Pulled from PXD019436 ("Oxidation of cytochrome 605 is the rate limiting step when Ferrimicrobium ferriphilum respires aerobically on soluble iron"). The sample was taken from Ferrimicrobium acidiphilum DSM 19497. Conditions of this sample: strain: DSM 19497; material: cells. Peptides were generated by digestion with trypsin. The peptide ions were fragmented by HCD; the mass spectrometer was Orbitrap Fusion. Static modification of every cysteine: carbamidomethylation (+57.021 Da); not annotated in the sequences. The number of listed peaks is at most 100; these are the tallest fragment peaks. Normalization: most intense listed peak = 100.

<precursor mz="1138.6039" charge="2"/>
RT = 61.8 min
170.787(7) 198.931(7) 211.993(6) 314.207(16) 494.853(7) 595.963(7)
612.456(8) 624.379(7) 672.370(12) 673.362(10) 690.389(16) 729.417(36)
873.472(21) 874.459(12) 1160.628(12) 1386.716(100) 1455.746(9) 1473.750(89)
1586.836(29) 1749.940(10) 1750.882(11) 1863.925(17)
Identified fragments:
729.417 y7
873.472 y9
1160.628 y12
1386.716 y14
1473.750 y15
1586.836 y16
1863.925 y18
314.207 b3
690.389 b6
1455.746 y15-H2O
672.370 b6-H2O
673.362 b6-NH3
Possible sequences:
1. TLVVNYLSPESSLGSPGLDSLK - 0.90
Mods: none
Formula: C101H166N24O35
Monoisotopic mass: 2275.1947 Da
Intensity explained: 82%
Bonds covered: 8 of 21
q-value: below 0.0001
Residues the ladder does not order: T1-V3, N5-Y6, P9-E10, S11-L13, G14-S15, P16-K22